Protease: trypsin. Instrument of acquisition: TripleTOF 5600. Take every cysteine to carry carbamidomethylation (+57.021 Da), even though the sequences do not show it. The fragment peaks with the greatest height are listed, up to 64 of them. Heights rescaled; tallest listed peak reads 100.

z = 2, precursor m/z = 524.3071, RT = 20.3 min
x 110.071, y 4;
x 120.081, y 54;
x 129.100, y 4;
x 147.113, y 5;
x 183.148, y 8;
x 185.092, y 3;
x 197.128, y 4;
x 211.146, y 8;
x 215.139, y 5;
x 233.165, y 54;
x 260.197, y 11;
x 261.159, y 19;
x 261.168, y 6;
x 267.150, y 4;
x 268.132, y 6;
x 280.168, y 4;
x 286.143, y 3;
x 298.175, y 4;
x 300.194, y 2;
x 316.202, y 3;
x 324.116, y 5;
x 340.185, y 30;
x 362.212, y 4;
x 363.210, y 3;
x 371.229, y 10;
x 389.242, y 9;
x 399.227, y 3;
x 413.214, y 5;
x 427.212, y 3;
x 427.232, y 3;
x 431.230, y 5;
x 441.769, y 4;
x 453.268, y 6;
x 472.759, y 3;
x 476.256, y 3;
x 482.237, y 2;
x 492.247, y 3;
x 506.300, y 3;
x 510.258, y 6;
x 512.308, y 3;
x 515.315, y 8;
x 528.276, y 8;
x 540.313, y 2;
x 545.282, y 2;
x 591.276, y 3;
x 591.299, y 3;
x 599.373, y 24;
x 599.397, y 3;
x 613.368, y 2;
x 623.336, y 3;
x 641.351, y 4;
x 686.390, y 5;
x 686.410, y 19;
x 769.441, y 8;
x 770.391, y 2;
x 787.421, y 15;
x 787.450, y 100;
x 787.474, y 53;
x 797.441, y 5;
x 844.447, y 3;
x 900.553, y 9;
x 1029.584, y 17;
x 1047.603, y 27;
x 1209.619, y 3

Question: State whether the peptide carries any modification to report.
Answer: Nope.

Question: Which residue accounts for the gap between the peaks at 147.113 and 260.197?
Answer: The observed gap, 113.084, agrees with the residue mass of leucine or isoleucine (L/I), 113.084.

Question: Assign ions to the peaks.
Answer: 120.08 (F immonium), 147.11 (y1), 183.15 (internal PI-CO), 185.09 (internal SP), 197.13 (internal LT-H2O), 211.15 (internal PI), 215.14 (internal LT), 233.17 (a2), 260.20 (y2), 261.16 (b2), 280.17 (internal SPI-H2O), 298.18 (internal SPI), 300.19 (y5++), 340.19 (internal PIE), 362.21 (b3), 371.23 (y3-H2O), 389.24 (y3), 399.23 (internal LTSP), 431.23 (b4-H2O), 441.77 (y8-H2O++), 453.27 (internal PIEI), 528.28 (b5-H2O), 599.37 (y5), 686.41 (y6), 769.44 (y7-H2O), 787.45 (y7), 900.55 (y8), 1047.60 (parent)

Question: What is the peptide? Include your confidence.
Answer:
* FLTSPIEIK (prob. 0.99)

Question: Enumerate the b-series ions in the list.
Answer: b2 and b3.

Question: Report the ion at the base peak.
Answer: The signal at m/z 787.450 corresponds to y7, namely the last 7 residues (TSPIEIK), charge 1+.

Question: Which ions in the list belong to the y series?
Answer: y1, y2, y3, y5, y6, y7 and y8.